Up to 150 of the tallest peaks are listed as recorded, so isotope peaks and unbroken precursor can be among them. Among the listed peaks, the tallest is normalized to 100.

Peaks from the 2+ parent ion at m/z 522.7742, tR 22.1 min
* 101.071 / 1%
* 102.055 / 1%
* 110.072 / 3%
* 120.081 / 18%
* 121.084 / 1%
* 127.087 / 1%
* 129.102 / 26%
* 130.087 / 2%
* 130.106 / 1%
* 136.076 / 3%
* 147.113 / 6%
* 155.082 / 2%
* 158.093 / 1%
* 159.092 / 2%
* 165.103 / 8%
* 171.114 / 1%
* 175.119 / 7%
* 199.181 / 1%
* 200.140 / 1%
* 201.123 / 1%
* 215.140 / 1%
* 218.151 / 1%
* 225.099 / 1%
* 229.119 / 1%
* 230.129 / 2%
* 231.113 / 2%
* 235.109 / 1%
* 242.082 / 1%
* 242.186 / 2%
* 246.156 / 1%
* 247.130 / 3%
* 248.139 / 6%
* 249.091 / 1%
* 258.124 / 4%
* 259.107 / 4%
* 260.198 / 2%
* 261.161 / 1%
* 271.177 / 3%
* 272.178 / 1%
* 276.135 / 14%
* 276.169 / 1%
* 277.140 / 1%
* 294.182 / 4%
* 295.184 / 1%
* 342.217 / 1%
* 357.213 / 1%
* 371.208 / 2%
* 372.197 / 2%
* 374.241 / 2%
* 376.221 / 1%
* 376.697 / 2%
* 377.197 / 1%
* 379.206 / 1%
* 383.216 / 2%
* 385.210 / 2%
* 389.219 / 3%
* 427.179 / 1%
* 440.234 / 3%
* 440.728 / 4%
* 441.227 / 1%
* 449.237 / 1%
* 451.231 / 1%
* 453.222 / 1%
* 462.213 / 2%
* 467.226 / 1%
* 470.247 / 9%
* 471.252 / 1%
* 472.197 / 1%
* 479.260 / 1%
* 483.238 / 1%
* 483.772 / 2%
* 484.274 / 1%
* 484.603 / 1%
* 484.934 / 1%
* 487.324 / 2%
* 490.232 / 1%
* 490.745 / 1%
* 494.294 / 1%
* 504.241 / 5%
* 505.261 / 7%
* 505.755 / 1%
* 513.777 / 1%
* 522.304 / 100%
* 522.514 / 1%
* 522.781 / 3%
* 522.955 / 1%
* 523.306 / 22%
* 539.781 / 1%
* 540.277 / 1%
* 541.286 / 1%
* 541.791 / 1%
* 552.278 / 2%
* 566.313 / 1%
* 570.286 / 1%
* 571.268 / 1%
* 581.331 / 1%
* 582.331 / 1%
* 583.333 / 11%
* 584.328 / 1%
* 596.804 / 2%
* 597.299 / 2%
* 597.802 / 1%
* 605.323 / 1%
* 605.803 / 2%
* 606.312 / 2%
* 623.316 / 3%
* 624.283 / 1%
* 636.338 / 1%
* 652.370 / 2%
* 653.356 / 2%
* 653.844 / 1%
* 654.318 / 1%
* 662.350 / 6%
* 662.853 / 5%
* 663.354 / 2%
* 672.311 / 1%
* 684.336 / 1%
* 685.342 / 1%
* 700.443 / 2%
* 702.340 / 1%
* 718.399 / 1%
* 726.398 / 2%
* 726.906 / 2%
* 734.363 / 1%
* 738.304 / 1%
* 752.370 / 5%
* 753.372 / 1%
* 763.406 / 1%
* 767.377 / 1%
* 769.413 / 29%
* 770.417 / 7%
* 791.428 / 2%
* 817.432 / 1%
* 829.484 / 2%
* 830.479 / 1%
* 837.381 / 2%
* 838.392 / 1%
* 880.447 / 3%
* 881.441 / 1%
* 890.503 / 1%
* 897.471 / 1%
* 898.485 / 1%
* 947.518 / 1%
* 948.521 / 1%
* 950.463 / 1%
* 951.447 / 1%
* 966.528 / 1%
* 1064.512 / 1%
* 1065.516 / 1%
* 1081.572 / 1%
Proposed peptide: FQWLSHAR
Confidence: very high, 99%
Close rivals: none
Monoisotopic mass: 1043.5301 Da | Error: +3.6 ppm | Bonds covered: 7 of 7 | Observed mass: 1043.534 Da
Peak annotations: 101.071 is imm Q | 110.072 is imm H | 120.081 is imm F | 121.084 is imm F isotope | 158.093 is y1-NH3 | 159.092 is imm W | 175.119 is y1 | 201.123 is internal LS | 225.099 is internal SH | 246.156 is y2 | 248.139 is a2 | 258.124 is b2-H2O | 259.107 is b2-NH3 | 276.135 is b2 | 277.140 is b2 isotope | 376.697 is y6-NH3++ | 377.197 is y6-NH3++ isotope | 383.216 is y3 | 385.210 is y6++ | 440.234 is y7-H2O++ | 440.728 is y7-NH3++ | 441.227 is y7-NH3++ isotope | 449.237 is y7++ | 453.222 is y4-NH3 | 462.213 is b3 | 470.247 is y4 | 471.252 is y4 isotope | 583.333 is y5 | 769.413 is y6 | 770.417 is y6 isotope | 880.447 is y7-NH3 | 897.471 is y7

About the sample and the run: The study covers Nitratidesulfovibrio vulgaris str. Hildenborough and Methanococcus maripaludis S2. Sample details: treatment: monoculture; material: whole cells; medium: CCMA medium, anaerobic, 37 °C; time: stationary phase. The proteins were cleaved with trypsin. How were the spectra acquired? On Orbitrap Exploris 480, using HCD.